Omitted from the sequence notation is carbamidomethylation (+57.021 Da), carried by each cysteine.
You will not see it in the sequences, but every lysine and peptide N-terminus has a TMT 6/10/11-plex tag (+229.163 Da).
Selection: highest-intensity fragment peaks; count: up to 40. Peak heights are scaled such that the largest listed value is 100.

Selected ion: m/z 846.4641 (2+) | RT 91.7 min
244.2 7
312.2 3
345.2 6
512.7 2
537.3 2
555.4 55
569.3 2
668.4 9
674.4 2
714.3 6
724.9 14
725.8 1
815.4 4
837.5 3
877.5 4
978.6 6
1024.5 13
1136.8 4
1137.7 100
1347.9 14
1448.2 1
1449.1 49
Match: QADAVYFLPITPQ, confident
PTMs: only the fixed ones
Elemental formula: C77[13C]4H123N16[15N]O22
Calculated monoisotopic mass: 1690.9133 Da
Intensity explained: 74%
Bonds covered: 6 of 12
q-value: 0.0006
From protein: Carbamoyl-phosphate synthase [ammonia], mitochondrial (Cps1, Q8C196)
Precursor neutral mass: 1690.914 Da
Residues whose order the peaks leave open: Q1-V5, P9-I10, P12-Q13
Fragment ions:
- 244.2: y2
- 345.2: y3
- 537.3: y5-H2O
- 555.4: y5
- 668.4: y6
- 714.3: b5
- 815.4: y7
- 837.5: parent-H2O^2+
- 877.5: b6
- 978.6: y8
- 1024.5: b7
- 1137.7: b8
- 1347.9: b10

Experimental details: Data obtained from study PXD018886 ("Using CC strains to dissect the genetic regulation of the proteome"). The sample comes from Mus musculus. Sample conditions: material: liver; strain: Collaborative Cross inbred strains (mixed); mixed: 10 Collaborative Cross mice of both sexes plus pooled reference channel. Digestion of the proteins employed trypsin. Spectra were acquired by CID fragmentation; the instrument was Orbitrap Fusion Lumos. Fragment m/z values are accurate only to about 0.5.